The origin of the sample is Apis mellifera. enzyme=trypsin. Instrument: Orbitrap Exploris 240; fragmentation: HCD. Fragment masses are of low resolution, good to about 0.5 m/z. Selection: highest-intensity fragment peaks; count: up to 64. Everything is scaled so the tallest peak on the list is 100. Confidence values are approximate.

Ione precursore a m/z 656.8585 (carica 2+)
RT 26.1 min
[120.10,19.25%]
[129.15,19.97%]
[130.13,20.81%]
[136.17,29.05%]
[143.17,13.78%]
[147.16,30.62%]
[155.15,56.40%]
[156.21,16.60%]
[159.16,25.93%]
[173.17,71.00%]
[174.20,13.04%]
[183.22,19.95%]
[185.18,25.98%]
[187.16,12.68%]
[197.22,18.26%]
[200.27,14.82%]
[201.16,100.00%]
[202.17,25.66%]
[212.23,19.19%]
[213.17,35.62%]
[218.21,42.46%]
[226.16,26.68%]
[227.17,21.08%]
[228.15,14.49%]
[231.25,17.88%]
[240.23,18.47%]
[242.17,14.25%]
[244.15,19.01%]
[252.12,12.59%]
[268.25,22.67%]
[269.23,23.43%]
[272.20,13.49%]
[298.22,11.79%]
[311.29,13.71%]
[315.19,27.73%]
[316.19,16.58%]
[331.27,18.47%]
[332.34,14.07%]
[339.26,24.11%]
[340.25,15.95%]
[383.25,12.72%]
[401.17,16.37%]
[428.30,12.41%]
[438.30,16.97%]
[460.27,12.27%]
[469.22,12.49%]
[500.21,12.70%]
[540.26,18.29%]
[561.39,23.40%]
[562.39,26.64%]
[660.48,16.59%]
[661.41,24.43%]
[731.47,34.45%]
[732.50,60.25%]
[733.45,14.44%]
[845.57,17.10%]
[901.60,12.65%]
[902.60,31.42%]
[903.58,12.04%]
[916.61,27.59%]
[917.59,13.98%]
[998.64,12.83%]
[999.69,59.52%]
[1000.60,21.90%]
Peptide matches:
1. AENPGIAVTEIAK (confidence 99%)
Mods: none; Chemical formula: C57H97N15O20; Monoisotopic mass: 1311.7034 Da; Share of listed intensity explained: 33%; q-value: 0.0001; Protein: FACT complex subunit SSRP1 (726058, A0A7M7FYU6); Location: 569-581; Protein's organism: Apis mellifera; Measured neutral mass: 1311.702 Da; Order not fixed by the main ion series: A1-E2
Explained peaks: 201.16 = b_2 | 173.17 = a_2 | 218.21 = y_2 | 731.47 = y_7 | 147.16 = y_1 | 315.19 = b_3 | 561.39 = y_5 | 130.13 = y_1-NH3 | 129.15 = y_1-H2O | 183.22 = b_2-H2O | 331.27 = y_3 | 660.48 = y_6 | 200.27 = y_2-H2O | 998.64 = y_10 | 901.60 = y_9 | 469.22 = b_5 | 460.27 = y_4 | 298.22 = b_3-NH3